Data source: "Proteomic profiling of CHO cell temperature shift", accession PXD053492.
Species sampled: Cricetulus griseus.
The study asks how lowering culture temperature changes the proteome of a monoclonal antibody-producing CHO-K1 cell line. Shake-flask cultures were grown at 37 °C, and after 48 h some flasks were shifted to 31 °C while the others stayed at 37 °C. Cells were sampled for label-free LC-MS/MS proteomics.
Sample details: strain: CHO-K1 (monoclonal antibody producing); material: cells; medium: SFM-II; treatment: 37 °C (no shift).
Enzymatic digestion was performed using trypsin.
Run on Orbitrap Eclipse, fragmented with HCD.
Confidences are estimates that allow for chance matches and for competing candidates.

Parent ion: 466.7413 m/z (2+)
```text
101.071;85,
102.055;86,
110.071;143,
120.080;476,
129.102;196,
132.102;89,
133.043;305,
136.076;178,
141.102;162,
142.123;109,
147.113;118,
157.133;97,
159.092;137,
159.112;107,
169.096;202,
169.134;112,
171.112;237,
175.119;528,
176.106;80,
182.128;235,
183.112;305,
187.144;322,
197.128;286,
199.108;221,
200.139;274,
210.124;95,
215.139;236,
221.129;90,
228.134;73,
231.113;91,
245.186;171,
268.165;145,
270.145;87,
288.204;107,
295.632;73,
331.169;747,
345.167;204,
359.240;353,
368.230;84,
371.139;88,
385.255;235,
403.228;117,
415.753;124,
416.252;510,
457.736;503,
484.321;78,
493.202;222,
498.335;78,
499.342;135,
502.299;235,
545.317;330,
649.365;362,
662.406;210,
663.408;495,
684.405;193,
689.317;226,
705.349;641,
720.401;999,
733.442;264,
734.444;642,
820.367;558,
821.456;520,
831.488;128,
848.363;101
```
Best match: QVC[+57.0215]WALR [confident]
Chemical formula: C41H65N13O10S | Monoisotopic mass: 931.4698 Da | Observed mass: 931.468 Da
Fragment ions: 101.07: a1, 133.04: Imm-C(cam), 159.09: Imm-W, 175.12: y1, 200.14: a2, 210.12: b2-H2O, 228.13: b2, 288.20: y2, 359.24: y3, 371.14: b3-NH3, 457.74: p-H2O++, 545.32: y4, 705.35: y5